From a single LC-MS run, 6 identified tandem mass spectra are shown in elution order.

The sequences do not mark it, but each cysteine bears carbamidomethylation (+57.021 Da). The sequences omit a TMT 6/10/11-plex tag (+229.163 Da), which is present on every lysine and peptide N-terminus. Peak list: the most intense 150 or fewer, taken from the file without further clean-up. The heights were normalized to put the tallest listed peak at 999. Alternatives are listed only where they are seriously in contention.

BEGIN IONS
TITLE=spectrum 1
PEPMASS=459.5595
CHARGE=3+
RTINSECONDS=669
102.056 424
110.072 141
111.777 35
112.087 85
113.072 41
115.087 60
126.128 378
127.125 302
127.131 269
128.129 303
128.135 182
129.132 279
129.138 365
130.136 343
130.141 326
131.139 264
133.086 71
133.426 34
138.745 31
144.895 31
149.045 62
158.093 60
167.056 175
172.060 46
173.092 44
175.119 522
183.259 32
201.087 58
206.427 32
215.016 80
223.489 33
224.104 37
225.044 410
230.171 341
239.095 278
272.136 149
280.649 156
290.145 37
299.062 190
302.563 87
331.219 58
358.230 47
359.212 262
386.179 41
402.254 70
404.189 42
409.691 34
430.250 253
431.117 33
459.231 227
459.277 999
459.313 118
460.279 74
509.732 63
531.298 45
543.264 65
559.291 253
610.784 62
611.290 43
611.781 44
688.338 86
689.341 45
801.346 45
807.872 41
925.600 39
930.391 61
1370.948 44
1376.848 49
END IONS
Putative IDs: {"EAEEENRDR": 0.99}
Theoretical neutral mass: 1375.6531 Da
Bond coverage: 7 of 8
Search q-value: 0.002
Source protein: Ribosome biogenesis protein BRX1 homolog (Brix1, Q9DCA5)
Residues: 38-46
Protein's organism: Mus musculus
Matched peaks: 102.056 [Imm-E] | 112.087 [Imm-R-17] | 126.128 [reporter] | 127.125 [reporter] | 127.131 [reporter] | 128.129 [reporter] | 128.135 [reporter] | 129.132 [reporter] | 129.138 [reporter] | 130.136 [reporter] | 130.141 [reporter] | 131.139 [reporter] | 158.093 [y1-17] | 173.092 [int AE-28] | 175.119 [y1] | 201.087 [int AE] | 230.171 [intact tag] | 272.136 [y2-18] | 280.649 [y4^2+] | 290.145 [y2] | 331.219 [a1] | 359.212 [b1] | 386.179 [int NRD] | 402.254 [a2] | 409.691 [y6^2+] | 430.250 [b2] | 509.732 [y8^2+] | 531.298 [a3] | 543.264 [y4-17] | 559.291 [b3] | 688.338 [b4] | 689.341 [b4 13C] | 801.346 [y6-17] | 930.391 [y7-17]

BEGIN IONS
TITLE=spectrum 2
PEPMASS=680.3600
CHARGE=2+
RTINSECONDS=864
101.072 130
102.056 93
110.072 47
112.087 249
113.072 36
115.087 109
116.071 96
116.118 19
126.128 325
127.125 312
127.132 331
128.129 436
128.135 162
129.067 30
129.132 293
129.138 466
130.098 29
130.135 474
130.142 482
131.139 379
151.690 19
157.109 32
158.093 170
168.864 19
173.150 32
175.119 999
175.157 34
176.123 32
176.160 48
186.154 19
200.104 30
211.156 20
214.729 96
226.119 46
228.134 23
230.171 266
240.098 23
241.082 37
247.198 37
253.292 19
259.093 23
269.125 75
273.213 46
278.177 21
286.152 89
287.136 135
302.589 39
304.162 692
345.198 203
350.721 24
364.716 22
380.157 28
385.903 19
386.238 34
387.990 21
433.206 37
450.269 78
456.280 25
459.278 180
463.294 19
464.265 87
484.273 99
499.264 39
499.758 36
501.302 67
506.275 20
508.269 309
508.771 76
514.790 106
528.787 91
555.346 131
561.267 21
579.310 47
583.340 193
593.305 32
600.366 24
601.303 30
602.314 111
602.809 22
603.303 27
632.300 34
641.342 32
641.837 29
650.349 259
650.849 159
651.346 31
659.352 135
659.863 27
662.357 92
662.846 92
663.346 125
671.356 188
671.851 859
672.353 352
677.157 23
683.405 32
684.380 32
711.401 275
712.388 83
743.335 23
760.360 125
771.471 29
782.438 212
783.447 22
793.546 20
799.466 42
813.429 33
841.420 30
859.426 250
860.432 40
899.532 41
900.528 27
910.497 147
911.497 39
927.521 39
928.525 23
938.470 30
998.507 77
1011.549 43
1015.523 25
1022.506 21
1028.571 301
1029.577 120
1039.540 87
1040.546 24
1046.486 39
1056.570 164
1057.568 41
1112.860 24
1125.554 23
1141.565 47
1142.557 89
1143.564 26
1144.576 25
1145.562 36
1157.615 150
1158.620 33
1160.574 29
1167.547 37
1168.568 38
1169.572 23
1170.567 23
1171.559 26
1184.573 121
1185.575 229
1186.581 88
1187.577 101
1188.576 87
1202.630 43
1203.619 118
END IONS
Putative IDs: {"DRVQAQEER": 0.90}
Theoretical neutral mass: 1358.7105 Da
Bond coverage: 8 of 8
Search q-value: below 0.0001
Source protein: Coronin-6 (Coro6, Q920M5)
Residues: 447-455
Protein's organism: Mus musculus
Matched peaks: 101.072 [Imm-Q] | 102.056 [Imm-E] | 112.087 [Imm-R-17] | 126.128 [reporter] | 127.125 [reporter] | 127.132 [reporter] | 128.129 [reporter] | 128.135 [reporter] | 129.132 [reporter] | 129.138 [reporter] | 130.135 [reporter] | 130.142 [reporter] | 131.139 [reporter] | 157.109 [y1-18] | 158.093 [y1-17] | 175.119 [y1] | 176.123 [y1 13C] | 200.104 [int QA] | 228.134 [int VQ] | 230.171 [intact tag] | 241.082 [int EE-18] | 259.093 [int EE] | 286.152 [y2-18] | 287.136 [y2-17] | 304.162 [y2] | 345.198 [b1] | 364.716 [b4^2+] | 433.206 [y3] | 464.265 [b6^2+] | 484.273 [b2-17] | 499.264 [y8-18^2+] | 499.758 [y8-17^2+] | 501.302 [b2] | 508.269 [y8^2+] | 508.771 [y8^2+ 13C] | 528.787 [b7^2+] | 561.267 [y4] | 583.340 [b3-17] | 593.305 [b8^2+] | 600.366 [b3] | 632.300 [y5] | 671.356 [parent-18^2+] | 671.851 [parent-17^2+] | 672.353 [parent-17^2+ 13C] | 711.401 [b4-17] | 743.335 [y6-17] | 760.360 [y6] | 771.471 [a5] | 782.438 [b5-17] | 783.447 [b5-17 13C] | 799.466 [b5] | 841.420 [y7-18] | 859.426 [y7] | 860.432 [y7 13C] | 899.532 [a6] | 900.528 [a6 13C] | 910.497 [b6-17] | 911.497 [b6-17 13C] | 927.521 [b6] | 928.525 [b6 13C] | 998.507 [y8-17] | 1015.523 [y8] | 1028.571 [a7] | 1029.577 [a7 13C] | 1039.540 [b7-17] | 1040.546 [b7-17 13C] | 1056.570 [b7] | 1057.568 [b7 13C] | 1168.568 [b8-17] | 1169.572 [b8-17 13C] | 1170.567 [b8-17 13C2]

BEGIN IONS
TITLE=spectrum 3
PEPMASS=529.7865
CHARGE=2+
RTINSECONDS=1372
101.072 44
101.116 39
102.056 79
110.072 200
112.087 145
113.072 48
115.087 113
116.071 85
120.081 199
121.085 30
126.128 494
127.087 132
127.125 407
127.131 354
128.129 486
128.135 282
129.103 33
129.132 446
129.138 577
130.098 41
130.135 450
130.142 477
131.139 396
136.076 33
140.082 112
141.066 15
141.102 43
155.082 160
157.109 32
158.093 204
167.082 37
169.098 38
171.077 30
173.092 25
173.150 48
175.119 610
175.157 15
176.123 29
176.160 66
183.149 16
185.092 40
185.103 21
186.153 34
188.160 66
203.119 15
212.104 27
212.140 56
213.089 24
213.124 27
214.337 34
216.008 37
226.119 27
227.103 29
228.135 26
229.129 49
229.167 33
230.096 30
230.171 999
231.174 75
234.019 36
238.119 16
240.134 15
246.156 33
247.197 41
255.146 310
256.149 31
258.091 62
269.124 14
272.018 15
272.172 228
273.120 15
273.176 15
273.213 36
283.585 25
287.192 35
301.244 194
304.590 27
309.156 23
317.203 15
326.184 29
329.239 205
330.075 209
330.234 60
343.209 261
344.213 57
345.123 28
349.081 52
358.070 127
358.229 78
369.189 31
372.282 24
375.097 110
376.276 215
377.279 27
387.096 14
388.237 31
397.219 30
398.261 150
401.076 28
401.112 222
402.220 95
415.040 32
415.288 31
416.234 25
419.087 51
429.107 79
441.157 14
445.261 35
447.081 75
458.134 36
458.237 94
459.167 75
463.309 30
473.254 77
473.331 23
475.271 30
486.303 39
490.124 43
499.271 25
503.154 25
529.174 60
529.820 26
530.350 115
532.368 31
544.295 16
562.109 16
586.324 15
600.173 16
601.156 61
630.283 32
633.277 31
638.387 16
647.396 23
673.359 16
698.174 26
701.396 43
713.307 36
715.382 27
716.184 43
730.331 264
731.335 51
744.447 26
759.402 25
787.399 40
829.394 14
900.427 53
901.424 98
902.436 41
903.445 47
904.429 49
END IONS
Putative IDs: {"VPCSNPR": 0.95}
Theoretical neutral mass: 1057.5542 Da
Bond coverage: 6 of 6
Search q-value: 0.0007
Source protein: Phosphatidylinositol 4,5-bisphosphate 3-kinase catalytic subunit alpha isoform (Pik3ca, P42337)
Residues: 376-382
Protein's organism: Mus musculus
Matched peaks: 112.087 [Imm-R-17] | 126.128 [reporter] | 127.125 [reporter] | 127.131 [reporter] | 128.129 [reporter] | 128.135 [reporter] | 129.132 [reporter] | 129.138 [reporter] | 130.135 [reporter] | 130.142 [reporter] | 131.139 [reporter] | 157.109 [y1-18] | 158.093 [y1-17] | 175.119 [y1] | 176.123 [y1 13C] | 230.171 [intact tag] | 231.174 [intact tag 13C] | 255.146 [y2-17] | 256.149 [y2-17 13C] | 272.172 [y2] | 273.176 [y2 13C] | 301.244 [a1] | 329.239 [b1] | 345.123 [int PCS] | 369.189 [y3-17] | 459.167 [int PCSN] | 586.324 [b3] | 633.277 [y5] | 673.359 [b4] | 713.307 [y6-17] | 730.331 [y6] | 731.335 [y6 13C] | 759.402 [a5] | 787.399 [b5]

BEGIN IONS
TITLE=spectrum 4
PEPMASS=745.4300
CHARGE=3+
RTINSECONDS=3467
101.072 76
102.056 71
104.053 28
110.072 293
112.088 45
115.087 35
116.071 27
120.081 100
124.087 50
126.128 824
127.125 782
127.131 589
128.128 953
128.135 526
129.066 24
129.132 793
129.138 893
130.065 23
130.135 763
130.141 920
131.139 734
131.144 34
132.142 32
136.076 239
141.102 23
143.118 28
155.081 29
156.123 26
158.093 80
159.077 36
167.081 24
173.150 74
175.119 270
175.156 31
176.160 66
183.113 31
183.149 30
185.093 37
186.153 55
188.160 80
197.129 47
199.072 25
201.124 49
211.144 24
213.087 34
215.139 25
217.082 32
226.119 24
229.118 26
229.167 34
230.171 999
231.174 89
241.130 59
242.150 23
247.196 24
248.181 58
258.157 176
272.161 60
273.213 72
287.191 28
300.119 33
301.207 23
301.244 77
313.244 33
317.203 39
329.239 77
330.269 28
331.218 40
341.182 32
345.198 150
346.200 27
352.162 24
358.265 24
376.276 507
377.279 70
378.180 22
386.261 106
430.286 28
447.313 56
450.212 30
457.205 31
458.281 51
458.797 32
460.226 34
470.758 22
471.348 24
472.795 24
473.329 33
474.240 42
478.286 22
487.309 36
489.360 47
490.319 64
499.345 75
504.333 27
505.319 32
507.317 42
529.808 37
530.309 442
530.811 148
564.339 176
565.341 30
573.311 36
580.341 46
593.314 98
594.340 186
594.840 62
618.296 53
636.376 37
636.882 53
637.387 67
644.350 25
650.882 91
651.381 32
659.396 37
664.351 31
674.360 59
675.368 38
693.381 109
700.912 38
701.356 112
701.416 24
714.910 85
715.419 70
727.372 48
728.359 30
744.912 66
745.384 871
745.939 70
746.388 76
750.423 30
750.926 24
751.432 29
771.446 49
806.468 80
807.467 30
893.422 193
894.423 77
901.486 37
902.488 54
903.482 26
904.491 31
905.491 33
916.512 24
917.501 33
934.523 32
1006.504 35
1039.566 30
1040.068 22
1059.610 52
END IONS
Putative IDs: {"DEKLDQLQLEGMK": 0.99}
Theoretical neutral mass: 2233.2597 Da
Bond coverage: 11 of 12
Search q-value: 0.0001
Source protein: Calcium-independent phospholipase A2-gamma (Pnpla8, Q8K1N1)
Residues: 718-730
Protein's organism: Mus musculus
Matched peaks: 101.072 [Imm-Q] | 102.056 [Imm-E] | 104.053 [Imm-M] | 126.128 [reporter] | 127.125 [reporter] | 127.131 [reporter] | 128.128 [reporter] | 128.135 [reporter] | 129.132 [reporter] | 129.138 [reporter] | 130.135 [reporter] | 130.141 [reporter] | 131.139 [reporter] | 131.144 [reporter] | 132.142 [reporter 13C] | 230.171 [intact tag] | 231.174 [intact tag 13C] | 317.203 [a1] | 345.198 [b1] | 346.200 [b1 13C] | 358.265 [y1-18] | 376.276 [y1] | 377.279 [y1 13C] | 472.795 [b4^2+] | 474.240 [b2] | 507.317 [y2] | 530.309 [b5^2+] | 530.811 [b5^2+ 13C] | 564.339 [y3] | 565.341 [y3 13C] | 594.340 [b6^2+] | 594.840 [b6^2+ 13C] | 650.882 [b7^2+] | 651.381 [b7^2+ 13C] | 675.368 [y4-18] | 693.381 [y4] | 714.910 [b8^2+] | 715.419 [int EKLD] | 771.446 [b9^2+] | 806.468 [y5] | 807.467 [y5 13C] | 916.512 [y6-18] | 917.501 [y6-17] | 934.523 [y6] | 1059.610 [b5]

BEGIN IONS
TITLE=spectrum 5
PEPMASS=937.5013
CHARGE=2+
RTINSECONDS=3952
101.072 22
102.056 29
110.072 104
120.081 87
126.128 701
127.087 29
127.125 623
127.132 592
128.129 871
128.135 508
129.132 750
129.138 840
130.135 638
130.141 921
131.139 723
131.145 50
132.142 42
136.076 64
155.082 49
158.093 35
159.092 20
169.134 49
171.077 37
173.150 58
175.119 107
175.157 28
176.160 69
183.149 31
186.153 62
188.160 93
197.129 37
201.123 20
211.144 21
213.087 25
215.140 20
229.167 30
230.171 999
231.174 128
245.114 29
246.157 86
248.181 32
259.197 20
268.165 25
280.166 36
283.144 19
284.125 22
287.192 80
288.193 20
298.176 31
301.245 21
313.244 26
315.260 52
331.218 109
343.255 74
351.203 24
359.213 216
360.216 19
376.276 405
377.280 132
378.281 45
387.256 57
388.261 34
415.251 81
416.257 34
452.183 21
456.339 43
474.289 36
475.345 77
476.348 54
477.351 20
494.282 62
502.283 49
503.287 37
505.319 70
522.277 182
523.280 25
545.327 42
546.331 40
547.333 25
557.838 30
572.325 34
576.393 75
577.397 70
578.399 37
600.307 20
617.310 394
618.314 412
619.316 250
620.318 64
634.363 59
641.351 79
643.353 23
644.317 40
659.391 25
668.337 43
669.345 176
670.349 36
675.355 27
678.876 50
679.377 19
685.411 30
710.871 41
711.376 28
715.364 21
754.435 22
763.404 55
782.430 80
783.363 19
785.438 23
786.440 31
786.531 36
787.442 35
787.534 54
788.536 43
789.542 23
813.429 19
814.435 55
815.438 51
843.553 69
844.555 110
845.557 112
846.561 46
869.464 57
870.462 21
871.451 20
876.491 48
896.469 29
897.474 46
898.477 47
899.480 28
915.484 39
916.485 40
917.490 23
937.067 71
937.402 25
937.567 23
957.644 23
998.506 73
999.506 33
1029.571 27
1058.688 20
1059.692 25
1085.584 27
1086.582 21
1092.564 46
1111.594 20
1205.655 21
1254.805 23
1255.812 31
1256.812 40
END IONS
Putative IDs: {"EYFLSEIEEEK": 0.99}
Theoretical neutral mass: 1872.9763 Da
Bond coverage: 10 of 10
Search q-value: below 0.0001
Source protein: Kelch-like protein 41 (Klhl41, A2AUC9)
Residues: 60-70
Protein's organism: Mus musculus
Matched peaks: 102.056 [Imm-E] | 120.081 [Imm-F] | 126.128 [reporter] | 127.125 [reporter] | 127.132 [reporter] | 128.129 [reporter] | 128.135 [reporter] | 129.132 [reporter] | 129.138 [reporter] | 130.135 [reporter] | 130.141 [reporter] | 131.139 [reporter] | 131.145 [reporter] | 132.142 [reporter 13C] | 136.076 [Imm-Y] | 230.171 [intact tag] | 231.174 [intact tag 13C] | 331.218 [a1] | 359.213 [b1] | 360.216 [b1 13C] | 376.276 [y1] | 377.280 [y1 13C] | 378.281 [y1 13C2] | 494.282 [a2] | 505.319 [y2] | 522.277 [b2] | 523.280 [b2 13C] | 634.363 [y3] | 641.351 [a3] | 669.345 [b3] | 670.349 [b3 13C] | 754.435 [a4] | 763.404 [y4] | 782.430 [b4] | 869.464 [b5] | 870.462 [b5 13C] | 876.491 [y5] | 998.506 [b6] | 999.506 [b6 13C] | 1092.564 [y7] | 1111.594 [b7] | 1205.655 [y8]

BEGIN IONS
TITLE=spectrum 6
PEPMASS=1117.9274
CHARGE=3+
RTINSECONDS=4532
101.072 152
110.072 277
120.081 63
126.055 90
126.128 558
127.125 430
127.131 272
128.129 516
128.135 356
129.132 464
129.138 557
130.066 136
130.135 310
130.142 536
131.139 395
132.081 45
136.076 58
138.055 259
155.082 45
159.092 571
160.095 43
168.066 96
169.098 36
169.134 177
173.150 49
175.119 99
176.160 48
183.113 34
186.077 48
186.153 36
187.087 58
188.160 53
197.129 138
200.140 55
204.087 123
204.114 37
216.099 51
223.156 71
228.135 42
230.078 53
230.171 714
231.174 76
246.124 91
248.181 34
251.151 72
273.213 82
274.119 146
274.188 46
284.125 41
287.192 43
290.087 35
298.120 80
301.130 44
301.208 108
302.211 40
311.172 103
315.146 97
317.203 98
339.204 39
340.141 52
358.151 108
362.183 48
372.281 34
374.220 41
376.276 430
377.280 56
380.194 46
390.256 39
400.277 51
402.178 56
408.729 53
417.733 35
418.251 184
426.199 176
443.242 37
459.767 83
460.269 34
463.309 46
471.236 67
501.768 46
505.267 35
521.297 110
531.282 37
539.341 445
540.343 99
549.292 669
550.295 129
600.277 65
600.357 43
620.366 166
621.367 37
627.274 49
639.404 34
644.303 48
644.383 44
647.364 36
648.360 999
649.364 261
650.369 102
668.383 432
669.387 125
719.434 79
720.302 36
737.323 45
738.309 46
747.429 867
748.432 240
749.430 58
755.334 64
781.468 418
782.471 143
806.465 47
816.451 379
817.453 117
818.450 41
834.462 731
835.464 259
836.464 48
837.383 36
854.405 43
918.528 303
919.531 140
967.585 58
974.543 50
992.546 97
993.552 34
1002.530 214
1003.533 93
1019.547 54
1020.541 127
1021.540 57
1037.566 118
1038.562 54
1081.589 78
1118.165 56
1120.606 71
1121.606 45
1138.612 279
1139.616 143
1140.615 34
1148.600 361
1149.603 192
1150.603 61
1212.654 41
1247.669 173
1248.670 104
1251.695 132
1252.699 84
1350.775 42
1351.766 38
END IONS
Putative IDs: {"STMVVSWQVPVNDGGSQVIGYHLEYK": 0.99}
Theoretical neutral mass: 3350.7375 Da
Bond coverage: 18 of 25
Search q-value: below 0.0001
Source protein: Titin (Ttn, A2ASS6)
Residues: 27390-27415
Protein's organism: Mus musculus
Matched peaks: 101.072 [Imm-Q] | 110.072 [Imm-H] | 126.128 [reporter] | 127.125 [reporter] | 127.131 [reporter] | 128.129 [reporter] | 128.135 [reporter] | 129.132 [reporter] | 129.138 [reporter] | 130.135 [reporter] | 130.142 [reporter] | 131.139 [reporter] | 136.076 [Imm-Y] | 159.092 [Imm-W] | 160.095 [Imm-W 13C] | 169.134 [int VP-28] | 197.129 [int VP] | 200.140 [int QV-28] | 216.099 [int SQ] | 223.156 [int HL-28] | 228.135 [int QV] | 230.078 [int ND] | 230.171 [intact tag] | 231.174 [intact tag 13C] | 246.124 [int SW-28] | 251.151 [int HL] | 274.119 [int SW] | 301.130 [int YH] | 311.172 [int PVN] | 315.146 [int WQ] | 317.203 [b1] | 358.151 [int GYH] | 362.183 [int HLE-18] | 376.276 [y1] | 377.280 [y1 13C] | 380.194 [int HLE] | 390.256 [a2] | 402.178 [int SWQ] | 418.251 [b2] | 426.199 [int PVND] | 459.767 [y5^2+] | 460.269 [y5^2+ 13C] | 471.236 [int IGYH] | 521.297 [a3] | 531.282 [b3-18] | 539.341 [y2] | 540.343 [y2 13C] | 549.292 [b3] | 550.295 [b3 13C] | 620.366 [a4] | 621.367 [a4 13C] | 648.360 [b4] | 649.364 [b4 13C] | 650.369 [y3-18] | 668.383 [y3] | 669.387 [y3 13C] | 719.434 [a5] | 747.429 [b5] | 748.432 [b5 13C] | 749.430 [b5 13C2] | 781.468 [y4] | 782.471 [y4 13C] | 806.465 [a6] | 816.451 [b6-18] | 817.453 [b6-18 13C] | 818.450 [b6-18 13C2] | 834.462 [b6] | 835.464 [b6 13C] | 836.464 [b6 13C2] | 918.528 [y5] | 919.531 [y5 13C] | 992.546 [a7] | 993.552 [a7 13C] | 1002.530 [b7-18] | 1003.533 [b7-18 13C] | 1020.541 [b7] | 1021.540 [b7 13C] | 1081.589 [y6] | 1120.606 [y7-18] | 1121.606 [y7-18 13C] | 1138.612 [y7] | 1139.616 [y7 13C] | 1140.615 [y7 13C2] | 1148.600 [b8] | 1149.603 [b8 13C] | 1150.603 [b8 13C2] | 1247.669 [b9] | 1248.670 [b9 13C] | 1251.695 [y8] | 1252.699 [y8 13C] | 1350.775 [y9]

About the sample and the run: Origin (species): Mus musculus. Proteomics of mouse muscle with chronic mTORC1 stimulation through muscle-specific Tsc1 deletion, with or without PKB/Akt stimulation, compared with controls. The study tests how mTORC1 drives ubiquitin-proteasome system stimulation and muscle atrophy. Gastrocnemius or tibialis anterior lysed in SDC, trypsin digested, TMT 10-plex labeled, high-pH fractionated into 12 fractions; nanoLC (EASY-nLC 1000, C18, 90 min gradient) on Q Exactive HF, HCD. Experimental condition: material: skeletal muscle. Enzyme: trypsin. The mass spectrometer used for acquisition was Q Exactive HF.